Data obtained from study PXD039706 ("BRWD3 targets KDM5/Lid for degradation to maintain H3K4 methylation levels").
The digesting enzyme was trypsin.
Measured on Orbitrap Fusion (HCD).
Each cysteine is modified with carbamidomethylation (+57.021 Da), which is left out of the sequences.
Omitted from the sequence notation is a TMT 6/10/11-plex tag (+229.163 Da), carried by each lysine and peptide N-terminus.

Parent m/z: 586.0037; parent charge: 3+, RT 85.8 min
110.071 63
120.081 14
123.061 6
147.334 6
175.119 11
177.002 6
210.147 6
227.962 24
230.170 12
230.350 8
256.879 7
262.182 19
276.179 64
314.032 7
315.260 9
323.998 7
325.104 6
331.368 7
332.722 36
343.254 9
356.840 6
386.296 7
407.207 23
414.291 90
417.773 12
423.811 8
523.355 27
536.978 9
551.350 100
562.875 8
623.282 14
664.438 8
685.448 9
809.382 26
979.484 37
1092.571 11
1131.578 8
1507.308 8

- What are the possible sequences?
  IAHLLGLSVTDMTR
ID confidence: 0.99

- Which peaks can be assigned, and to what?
  110.071 (immonium H) | 175.119 (y1) | 230.170 (intact tag) | 276.179 (b3 2+) | 315.260 (a1) | 332.722 (b4 2+) | 343.254 (b1) | 386.296 (a2) | 407.207 (y3) | 414.291 (b2) | 417.773 (b6 2+) | 523.355 (a3) | 551.350 (b3) | 623.282 (y5) | 664.438 (b4) | 809.382 (y7) | 979.484 (y9) | 1092.571 (y10)

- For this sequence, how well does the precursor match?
  The error is -1.3 ppm, given a calculated m/z of 586.0045.